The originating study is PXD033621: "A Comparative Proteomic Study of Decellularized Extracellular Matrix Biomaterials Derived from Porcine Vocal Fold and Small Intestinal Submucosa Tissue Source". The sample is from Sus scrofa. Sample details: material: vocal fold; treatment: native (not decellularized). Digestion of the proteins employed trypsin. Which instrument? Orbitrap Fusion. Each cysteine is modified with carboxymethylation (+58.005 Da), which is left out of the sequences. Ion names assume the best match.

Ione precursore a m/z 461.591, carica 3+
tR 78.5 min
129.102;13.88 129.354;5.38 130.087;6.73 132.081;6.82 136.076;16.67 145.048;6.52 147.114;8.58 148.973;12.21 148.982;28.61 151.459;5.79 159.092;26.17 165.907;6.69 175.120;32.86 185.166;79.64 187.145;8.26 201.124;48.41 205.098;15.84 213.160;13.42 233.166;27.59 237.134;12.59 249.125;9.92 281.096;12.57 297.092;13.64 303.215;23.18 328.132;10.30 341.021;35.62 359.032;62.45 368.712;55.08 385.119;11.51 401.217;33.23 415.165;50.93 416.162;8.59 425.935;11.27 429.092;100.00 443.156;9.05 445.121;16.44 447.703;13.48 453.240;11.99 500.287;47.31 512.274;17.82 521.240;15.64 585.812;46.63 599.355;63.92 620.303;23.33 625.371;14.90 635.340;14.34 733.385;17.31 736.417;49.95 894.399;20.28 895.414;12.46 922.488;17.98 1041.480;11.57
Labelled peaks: 175.120 (y1 +R), 401.217 (y3 +PE), 500.287 (y4 +V), 599.355 (y5 +V), 736.417 (y6 +H), 368.712 (y6²⁺), 922.488 (y7 +W), 512.274 (y8²⁺ +T), 585.812 (y9²⁺ +F), 635.340 (y10²⁺ +V), 213.160 (b2 +LV), 453.240 (y7-NH3²⁺), 185.166 (a2), 237.134 (internal HV), 249.125 (internal FT), 159.092 (W immonium)
Putative IDs:
1. LVFTWHVVPER (confidence 99%)
Modifications: none
Elemental formula: C67H99N17O15
Share of listed intensity explained: 43%
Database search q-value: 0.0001